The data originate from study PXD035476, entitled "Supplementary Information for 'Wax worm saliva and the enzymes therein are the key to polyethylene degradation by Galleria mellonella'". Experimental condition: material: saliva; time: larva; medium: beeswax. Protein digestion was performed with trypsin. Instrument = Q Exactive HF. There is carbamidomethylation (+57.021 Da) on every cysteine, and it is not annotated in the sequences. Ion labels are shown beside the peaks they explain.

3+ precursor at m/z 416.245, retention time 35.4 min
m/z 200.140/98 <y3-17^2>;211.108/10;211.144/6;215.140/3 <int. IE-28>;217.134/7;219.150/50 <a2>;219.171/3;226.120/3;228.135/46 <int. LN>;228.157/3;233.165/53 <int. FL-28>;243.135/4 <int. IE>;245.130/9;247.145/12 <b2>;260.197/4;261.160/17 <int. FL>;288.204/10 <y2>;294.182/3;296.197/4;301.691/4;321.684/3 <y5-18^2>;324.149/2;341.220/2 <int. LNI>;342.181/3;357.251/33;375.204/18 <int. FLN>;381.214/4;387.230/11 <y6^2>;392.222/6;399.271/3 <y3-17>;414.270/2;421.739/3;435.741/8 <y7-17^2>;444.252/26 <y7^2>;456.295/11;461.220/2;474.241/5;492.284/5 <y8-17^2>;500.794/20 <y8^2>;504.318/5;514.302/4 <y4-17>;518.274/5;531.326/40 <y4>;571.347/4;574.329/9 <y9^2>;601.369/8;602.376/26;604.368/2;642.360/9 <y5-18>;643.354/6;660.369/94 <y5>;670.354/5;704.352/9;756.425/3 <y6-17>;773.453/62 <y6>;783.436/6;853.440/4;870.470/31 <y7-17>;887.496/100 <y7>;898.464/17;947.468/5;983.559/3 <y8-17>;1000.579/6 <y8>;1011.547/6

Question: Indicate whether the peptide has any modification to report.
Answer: None to report.

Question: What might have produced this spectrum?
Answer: VFLNIEDKLR
Probability correct: 99%

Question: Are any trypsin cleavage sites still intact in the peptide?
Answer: Cleavage was missed after K8, for a total of 1.

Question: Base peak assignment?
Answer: mz=887.496; ion=y7; description=the last 7 residues (NIEDKLR), charge 1+

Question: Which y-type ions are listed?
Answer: y2, y4, y5, y6, y7, y8 and y9.